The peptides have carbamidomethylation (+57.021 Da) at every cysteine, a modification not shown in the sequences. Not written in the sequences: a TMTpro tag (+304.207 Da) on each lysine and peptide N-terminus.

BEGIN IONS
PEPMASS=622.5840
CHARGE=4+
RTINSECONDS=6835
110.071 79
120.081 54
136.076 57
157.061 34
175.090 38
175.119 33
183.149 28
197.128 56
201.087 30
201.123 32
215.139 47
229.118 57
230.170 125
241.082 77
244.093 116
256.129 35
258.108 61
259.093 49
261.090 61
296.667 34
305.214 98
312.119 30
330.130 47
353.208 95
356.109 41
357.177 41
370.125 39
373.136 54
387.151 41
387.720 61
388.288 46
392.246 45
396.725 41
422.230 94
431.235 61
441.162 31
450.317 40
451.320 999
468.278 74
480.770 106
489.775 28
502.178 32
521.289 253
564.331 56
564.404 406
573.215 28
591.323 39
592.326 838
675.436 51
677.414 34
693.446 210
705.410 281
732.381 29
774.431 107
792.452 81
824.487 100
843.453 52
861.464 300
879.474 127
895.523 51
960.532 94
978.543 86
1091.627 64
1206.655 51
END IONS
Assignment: SEALSSVLDQEEAMEIK - 0.99
Calculated monoisotopic mass: 2486.3071 Da
Precursor mass error: -0.1 ppm
Intensity explained: 76%
Bonds covered: 13 of 16
From protein: TP53-binding protein 1 (TP53BP1, Q12888)
Residues whose order the peaks leave open: Q10-E12
Ions assigned:
| m/z | ion |
|---|---|
| 201.087 | EA internal |
| 201.123 | LS internal |
| 229.118 | LD internal |
| 241.082 | EE-H2O internal |
| 244.093 | DQ internal |
| 258.108 | QE internal |
| 259.093 | EE internal |
| 261.090 | ME internal |
| 305.214 | intact tag |
| 312.119 | EEA-H2O internal |
| 330.130 | EEA internal |
| 357.177 | LDQ internal |
| 373.136 | DQE internal |
| 387.151 | QEE internal |
| 392.246 | b1 |
| 451.320 | y1 |
| 502.178 | DQEE internal |
| 521.289 | b2 |
| 564.331 | a3 |
| 564.404 | y2 |
| 592.326 | b3 |
| 675.436 | y3-H2O |
| 677.414 | a4 |
| 693.446 | y3 |
| 705.410 | b4 |
| 774.431 | b5-H2O |
| 824.487 | y4 |
| 861.464 | b6-H2O |
| 879.474 | b6 |
| 895.523 | y5 |
| 960.532 | b7-H2O |
| 978.543 | b7 |
| 1091.627 | b8 |
| 1206.655 | b9 |

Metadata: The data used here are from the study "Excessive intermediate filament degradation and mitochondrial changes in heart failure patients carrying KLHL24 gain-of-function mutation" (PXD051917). The specimen is from Homo sapiens. Proteolysis was carried out with trypsin. Tandem mass spectra were obtained on Orbitrap Exploris 480 by means of HCD fragmentation.